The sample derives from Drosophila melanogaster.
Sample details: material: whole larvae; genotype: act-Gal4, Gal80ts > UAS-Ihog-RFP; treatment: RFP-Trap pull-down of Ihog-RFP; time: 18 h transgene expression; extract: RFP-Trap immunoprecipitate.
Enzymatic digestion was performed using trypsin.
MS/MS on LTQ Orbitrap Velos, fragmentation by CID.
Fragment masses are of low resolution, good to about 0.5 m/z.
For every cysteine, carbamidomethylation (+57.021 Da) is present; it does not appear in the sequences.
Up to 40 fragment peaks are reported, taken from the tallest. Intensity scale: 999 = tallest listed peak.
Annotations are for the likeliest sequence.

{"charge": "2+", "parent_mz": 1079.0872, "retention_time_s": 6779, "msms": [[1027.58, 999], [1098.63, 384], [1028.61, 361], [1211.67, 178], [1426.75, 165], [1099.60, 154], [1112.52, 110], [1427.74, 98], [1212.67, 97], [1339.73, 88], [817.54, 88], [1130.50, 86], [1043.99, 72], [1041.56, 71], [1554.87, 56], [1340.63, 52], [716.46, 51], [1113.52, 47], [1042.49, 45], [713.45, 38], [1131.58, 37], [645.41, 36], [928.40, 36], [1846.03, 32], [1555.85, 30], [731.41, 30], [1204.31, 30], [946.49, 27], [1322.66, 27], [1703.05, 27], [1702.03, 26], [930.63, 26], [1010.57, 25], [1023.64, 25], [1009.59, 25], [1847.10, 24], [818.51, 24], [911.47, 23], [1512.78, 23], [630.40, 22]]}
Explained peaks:
mz,ion
645.41,y6
713.45,b7-H2O
716.46,y7
731.41,b7
817.54,y8
928.40,b9-H2O
930.63,y9
946.49,b9
1009.59,y10-H2O
1010.57,y10-NH3
1027.58,y10
1028.61,y10 M+1
1041.56,b10-H2O
1098.63,y11
1099.60,y11 M+1
1112.52,b11-H2O
1130.50,b11
1131.58,b11 M+1
1211.67,y12
1212.67,y12 M+1
1339.73,y13
1426.75,y14
1427.74,y14 M+1
1512.78,b15
1554.87,y15
1555.85,y15 M+1
1702.03,y16
1703.05,y16 M+1
1846.03,y18
1847.10,y18 M+1
First choice: TPIGSFQSQLAPLTATQLGAR
Conf.: 99%
Next best: none
Chemical formula: C95H157N27O30
Calculated monoisotopic mass: 2156.1590 Da
Precursor error: +0.4 ppm
Share of listed intensity explained: 90%
Cleavages seen: 12 of 20
From protein: Acetyl-CoA acetyltransferase 1, isoform A (Acat1, Q9W3N9)
Location: 33-53